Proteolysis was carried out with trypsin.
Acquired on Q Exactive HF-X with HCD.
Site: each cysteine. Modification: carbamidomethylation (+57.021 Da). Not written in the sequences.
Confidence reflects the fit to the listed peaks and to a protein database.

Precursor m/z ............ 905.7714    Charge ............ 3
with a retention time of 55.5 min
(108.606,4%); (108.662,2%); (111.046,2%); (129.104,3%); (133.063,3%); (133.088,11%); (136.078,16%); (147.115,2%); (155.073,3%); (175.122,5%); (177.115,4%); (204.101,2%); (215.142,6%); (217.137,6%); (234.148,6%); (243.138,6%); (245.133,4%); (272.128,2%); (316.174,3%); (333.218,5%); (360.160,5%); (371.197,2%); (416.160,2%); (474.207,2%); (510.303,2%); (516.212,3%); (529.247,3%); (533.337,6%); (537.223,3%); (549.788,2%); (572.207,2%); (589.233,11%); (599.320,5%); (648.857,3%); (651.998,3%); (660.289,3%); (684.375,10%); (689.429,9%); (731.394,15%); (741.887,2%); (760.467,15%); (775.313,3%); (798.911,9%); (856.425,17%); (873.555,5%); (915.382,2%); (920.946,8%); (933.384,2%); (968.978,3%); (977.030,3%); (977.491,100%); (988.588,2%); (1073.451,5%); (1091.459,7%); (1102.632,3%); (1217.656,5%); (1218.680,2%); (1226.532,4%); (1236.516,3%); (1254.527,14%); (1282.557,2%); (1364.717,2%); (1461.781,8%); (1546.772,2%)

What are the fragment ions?
147.115: y1 +K, 234.148: y2 +S, 333.218: y3 +V, 533.337: y5 +SI, 689.429: y7 +GV, 760.467: y8 +A, 873.555: y9 +I, 988.588: y10 +D, 1102.632: y11 +N, 1217.656: y12 +D, 1364.717: y13 +F, 1461.781: y14 +P, 731.394: y14^2, 416.160: b3 +YDH, 529.247: b4 +L, 660.289: b5 +M, 775.313: b6 +D, 933.384: b8 +GT, 1091.459: b10 +TG, 1254.527: b11 +Y, 129.104: y1-H2O, 215.142: y4-NH3^2, 915.382: b8-H2O, 1073.451: b10-H2O, 537.223: b10-H2O^2, 1236.516: b11-H2O, 1226.532: a11, 360.160: int(PFD), 474.207: int(PFDN), 589.233: int(PFDND), 136.078: imm Y

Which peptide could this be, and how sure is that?
YDHLMDGTTGYPFDNDIAGVSIVSK [0.99]